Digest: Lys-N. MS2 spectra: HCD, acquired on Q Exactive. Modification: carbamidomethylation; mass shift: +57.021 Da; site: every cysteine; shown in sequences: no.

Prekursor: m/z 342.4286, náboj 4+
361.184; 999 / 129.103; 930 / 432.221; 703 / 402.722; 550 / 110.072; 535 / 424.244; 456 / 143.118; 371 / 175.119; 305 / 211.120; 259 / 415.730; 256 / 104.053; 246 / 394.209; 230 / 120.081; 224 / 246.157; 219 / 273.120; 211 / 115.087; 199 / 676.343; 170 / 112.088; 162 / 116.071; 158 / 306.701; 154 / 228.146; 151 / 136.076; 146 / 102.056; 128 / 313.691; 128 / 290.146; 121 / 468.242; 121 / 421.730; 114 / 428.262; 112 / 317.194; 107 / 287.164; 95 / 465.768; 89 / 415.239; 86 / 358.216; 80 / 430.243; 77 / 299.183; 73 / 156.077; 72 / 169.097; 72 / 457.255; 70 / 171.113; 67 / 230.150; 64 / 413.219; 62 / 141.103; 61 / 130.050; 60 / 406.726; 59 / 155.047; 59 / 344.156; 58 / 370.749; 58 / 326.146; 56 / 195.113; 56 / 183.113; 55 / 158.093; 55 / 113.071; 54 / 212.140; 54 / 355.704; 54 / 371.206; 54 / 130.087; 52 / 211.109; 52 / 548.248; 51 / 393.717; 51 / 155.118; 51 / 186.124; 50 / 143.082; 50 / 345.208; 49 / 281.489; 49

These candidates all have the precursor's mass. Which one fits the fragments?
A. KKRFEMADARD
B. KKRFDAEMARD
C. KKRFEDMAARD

C
Matching the b and y ions to the spectrum gives 4 for A, 3 for B and 7 for C.

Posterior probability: 0.99
Ion assignments:
* 290.15 = y2 +RD
* 361.18 = y3 +A
* 432.22 = y4 +A
* 129.10 = b2^2 +KK
* 345.21 = b5^2 +RFE
* 402.72 = b6^2 +D
* 468.24 = b7^2 +M
* 273.12 = y2-17
* 344.16 = y3-17
* 393.72 = b6-18^2
* 394.21 = b6-17^2
* 115.09 = int. AA-28
* 143.08 = int. AA
* 228.15 = int. AR
* 299.18 = int. AAR
* 548.25 = int. RFED
* 102.06 = imm E
* 104.05 = imm M
* 112.09 = imm R-17
* 120.08 = imm F